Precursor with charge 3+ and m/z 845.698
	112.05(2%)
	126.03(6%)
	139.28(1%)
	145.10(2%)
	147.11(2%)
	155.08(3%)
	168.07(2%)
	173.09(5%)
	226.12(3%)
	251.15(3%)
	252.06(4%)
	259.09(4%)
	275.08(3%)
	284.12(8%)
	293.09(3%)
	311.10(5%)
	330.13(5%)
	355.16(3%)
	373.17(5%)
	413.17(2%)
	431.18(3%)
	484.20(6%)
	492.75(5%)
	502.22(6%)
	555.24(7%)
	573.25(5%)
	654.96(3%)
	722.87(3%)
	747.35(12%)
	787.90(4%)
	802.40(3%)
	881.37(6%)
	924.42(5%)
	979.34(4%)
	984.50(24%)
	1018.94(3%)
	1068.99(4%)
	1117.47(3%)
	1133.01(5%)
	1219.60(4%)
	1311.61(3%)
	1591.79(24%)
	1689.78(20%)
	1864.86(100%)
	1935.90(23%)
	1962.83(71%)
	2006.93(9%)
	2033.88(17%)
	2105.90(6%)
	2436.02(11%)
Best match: ATEEAAPEQEAAS(+79.97)GEPPKEEEGAK
Match confidence: 0.90
Other possibilities: none
PTMs: phosphorylation on S13
Monoisotopic mass: 2534.0698 Da
Backbone bonds with an ion: 7 of 23
Protein: Failed axon connections protein (A0A913XQ18)
Specificity: one end was not made by the enzyme
Peaks accounted for:
145.10	a(2)+
147.11	y(1)+
155.08	b(2)-H2O+
173.09	b(2)+
259.09	internal EE
284.12	b(3)-H2O+
330.13	internal EEA
355.16	internal PEQ
413.17	b(4)-H2O+
431.18	b(4)+
484.20	b(5)-H2O+
492.75	y(9)++
502.22	b(5)+
555.24	b(6)-H2O+
573.25	b(6)+
984.50	y(9)+
1117.47	y(21)++
1133.01	y(22)-H3PO4++
1864.86	y(18)-H3PO4+
1935.90	y(19)-H3PO4+
1962.83	y(18)+
2006.93	y(20)-H3PO4+
2033.88	y(19)+

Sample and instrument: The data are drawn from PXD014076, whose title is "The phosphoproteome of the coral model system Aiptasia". Sample: Exaiptasia diaphana. Sample conditions: material: whole anemones; extract: TiO2 phosphopeptide enrichment after high pH fractionation. Digest: trypsin. Fragments with a clear isotope pattern were recalculated as singly charged ions.